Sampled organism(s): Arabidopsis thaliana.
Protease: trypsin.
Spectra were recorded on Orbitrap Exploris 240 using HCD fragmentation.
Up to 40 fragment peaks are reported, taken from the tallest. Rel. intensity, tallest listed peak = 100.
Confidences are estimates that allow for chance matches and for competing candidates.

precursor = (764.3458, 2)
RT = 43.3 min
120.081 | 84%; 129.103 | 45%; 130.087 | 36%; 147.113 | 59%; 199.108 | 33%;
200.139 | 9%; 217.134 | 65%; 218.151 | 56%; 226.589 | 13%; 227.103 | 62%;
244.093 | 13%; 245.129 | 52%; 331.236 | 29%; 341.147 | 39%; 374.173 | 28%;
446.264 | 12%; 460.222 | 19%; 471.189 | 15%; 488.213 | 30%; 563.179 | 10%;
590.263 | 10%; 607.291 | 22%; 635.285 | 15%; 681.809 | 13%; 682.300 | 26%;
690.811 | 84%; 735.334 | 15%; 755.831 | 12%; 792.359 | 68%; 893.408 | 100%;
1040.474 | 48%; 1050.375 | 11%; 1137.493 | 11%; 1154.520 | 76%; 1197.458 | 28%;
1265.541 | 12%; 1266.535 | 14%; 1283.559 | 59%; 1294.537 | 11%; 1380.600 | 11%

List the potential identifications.
FPENFTGC(cam)Q(deam)DLAK, 0.98

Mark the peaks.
[(147.113, "y1"), (218.151, "y2"), (331.236, "y3"), (446.264, "y4"), (735.334, "y6"), (792.359, "y7"), (893.408, "y8"), (1040.474, "y9"), (1154.520, "y10"), (1283.559, "y11"), (690.811, "y12²⁺"), (245.129, "b2"), (374.173, "b3"), (488.213, "b4"), (635.285, "b5"), (1197.458, "b10"), (129.103, "y1-H2O"), (130.087, "y1-NH3"), (200.139, "y2-H2O"), (1137.493, "y10-NH3"), (1265.541, "y11-H2O"), (1266.535, "y11-NH3"), (681.809, "y12-H2O²⁺"), (682.300, "y12-NH3²⁺"), (471.189, "b4-NH3"), (217.134, "a2"), (460.222, "a4"), (607.291, "a5"), (755.831, "parent-NH3²⁺"), (199.108, "internal-PE-CO"), (227.103, "internal-PE"), (244.093, "internal-EN"), (341.147, "internal-PEN"), (120.081, "imm(F)")]

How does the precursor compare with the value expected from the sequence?
The deviation from the calculated m/z of 764.3428 is +3.9 ppm.

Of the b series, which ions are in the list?
b2, b3, b4, b5 and b10.